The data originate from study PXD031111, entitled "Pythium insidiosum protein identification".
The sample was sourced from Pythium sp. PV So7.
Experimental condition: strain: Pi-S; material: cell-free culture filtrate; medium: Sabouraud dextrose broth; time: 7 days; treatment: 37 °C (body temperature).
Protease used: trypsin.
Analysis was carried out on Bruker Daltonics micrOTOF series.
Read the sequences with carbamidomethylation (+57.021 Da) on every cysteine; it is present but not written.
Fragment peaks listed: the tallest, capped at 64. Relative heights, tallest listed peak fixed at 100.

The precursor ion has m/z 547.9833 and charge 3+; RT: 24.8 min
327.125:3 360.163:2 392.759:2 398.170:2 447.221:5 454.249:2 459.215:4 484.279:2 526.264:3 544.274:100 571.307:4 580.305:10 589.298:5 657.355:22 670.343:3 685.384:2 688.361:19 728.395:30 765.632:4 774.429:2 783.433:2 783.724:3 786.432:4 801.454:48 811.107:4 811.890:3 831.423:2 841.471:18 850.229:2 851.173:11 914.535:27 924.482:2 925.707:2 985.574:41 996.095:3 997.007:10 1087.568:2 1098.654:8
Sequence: no reliable match